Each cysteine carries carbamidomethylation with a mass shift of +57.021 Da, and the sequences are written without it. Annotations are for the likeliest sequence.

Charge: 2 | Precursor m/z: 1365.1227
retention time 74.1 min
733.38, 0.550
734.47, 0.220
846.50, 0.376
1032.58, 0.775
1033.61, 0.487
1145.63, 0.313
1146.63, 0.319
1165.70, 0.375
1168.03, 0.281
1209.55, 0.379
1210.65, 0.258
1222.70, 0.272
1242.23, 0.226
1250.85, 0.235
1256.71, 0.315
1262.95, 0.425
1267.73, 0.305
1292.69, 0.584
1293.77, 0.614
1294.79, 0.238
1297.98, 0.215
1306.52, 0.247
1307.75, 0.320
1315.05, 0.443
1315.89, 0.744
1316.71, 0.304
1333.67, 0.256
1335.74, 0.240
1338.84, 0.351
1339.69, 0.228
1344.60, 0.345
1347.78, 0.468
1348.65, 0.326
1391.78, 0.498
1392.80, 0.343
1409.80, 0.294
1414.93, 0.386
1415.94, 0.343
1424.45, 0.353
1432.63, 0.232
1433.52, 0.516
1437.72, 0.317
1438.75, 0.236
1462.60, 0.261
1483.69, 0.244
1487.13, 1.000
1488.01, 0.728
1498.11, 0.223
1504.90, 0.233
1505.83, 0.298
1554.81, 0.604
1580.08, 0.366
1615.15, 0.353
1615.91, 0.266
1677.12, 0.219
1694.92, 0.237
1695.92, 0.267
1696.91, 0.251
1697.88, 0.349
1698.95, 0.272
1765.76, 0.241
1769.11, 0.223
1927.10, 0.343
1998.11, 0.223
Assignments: {"y7": 733.38, "y8": 846.50, "y10": 1032.58, "y11": 1145.63, "y12": 1292.69, "y13": 1391.78, "y14": 1504.90, "b12": 1437.72, "b14": 1697.88, "a12": 1409.80, "y7 isotope": 734.47, "y10 isotope": 1033.61, "y13 isotope": 1392.80, "b12 isotope": 1438.75, "b14 isotope": 1698.95}
Putative peptide: YFEEDPETDVIVM[+15.9949]IGEIGGDAEER
Match probability: 0.90
Modified residues: oxidation on M13 | Chemical formula: C117H177N27O46S | Theoretical neutral mass: 2728.2062 Da | Precursor mass error: +9.0 ppm | Cleavages seen: 7 of 23 | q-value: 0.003 | Source protein: Succinate--CoA ligase [ADP-forming] subunit alpha (sucD, U1EX27) | Position in protein: 198-221 | Measured neutral mass: 2728.231 Da | Residues whose order the peaks leave open: Y1-V10, G15-E16, G18-R24

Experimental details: This sample is of Cutibacterium granulosum DSM 20700 origin. Proteins were proteolysed with trypsin. Recorded with CID fragmentation (instrument: Orbitrap Fusion Lumos). Fragment tolerance: 0.5 m/z.